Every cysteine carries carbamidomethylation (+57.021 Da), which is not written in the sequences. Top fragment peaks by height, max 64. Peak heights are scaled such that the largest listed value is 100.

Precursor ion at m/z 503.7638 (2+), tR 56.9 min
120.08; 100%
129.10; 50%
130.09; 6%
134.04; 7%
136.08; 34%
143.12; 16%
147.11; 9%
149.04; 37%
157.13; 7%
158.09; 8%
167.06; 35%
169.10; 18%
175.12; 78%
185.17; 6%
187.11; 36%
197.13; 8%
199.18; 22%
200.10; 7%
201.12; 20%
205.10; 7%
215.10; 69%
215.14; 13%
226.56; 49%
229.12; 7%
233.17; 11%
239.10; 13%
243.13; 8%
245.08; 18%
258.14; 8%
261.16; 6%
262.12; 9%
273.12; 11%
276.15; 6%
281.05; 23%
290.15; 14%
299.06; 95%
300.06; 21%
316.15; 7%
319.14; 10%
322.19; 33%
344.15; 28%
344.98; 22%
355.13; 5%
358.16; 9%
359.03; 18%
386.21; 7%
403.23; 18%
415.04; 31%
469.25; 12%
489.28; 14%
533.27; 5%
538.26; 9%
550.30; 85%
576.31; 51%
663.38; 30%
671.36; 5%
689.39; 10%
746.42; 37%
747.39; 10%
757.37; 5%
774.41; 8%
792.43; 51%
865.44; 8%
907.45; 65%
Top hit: VDEIFIDR
Confidence: very high, 99%
Runners-up: none in contention
Modifications: none | Mass error: -0.1 ppm | Explained intensity: 48% | Cleavages seen: 7 of 7 | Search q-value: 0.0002 | From protein: Peptidase family protein (Ferpe_1344, H9UD28) | Protein's organism: Fervidobacterium pennivorans | Measured neutral mass: 1005.513 Da | Stretches of unproven order: none
What each peak is:
ion	m/z
y1	175.12
y2	290.15
y3	403.23
y4	550.30
y5	663.38
y6	792.43
y7	907.45
b2	215.10
b3	344.15
y1-NH3	158.09
y2-NH3	273.12
y4-NH3	533.27
y6-H2O	774.41
a2	187.11
a3	316.15
internal-ID-CO	201.12
internal-EI-CO	215.14
internal-ID	229.12
internal-IF-CO	233.17
internal-EI	243.13
internal-DE	245.08
internal-IF	261.16
internal-DEI	358.16
F immonium	120.08

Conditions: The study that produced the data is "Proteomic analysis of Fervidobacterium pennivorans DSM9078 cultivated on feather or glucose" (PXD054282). Sample origin: Fervidobacterium pennivorans DSM 9078. Conditions of this sample: strain: DSM 9078; genome: CP003260. Peptides were produced with trypsin as the protease. The experiment used Orbitrap Exploris 480 as its mass spectrometer.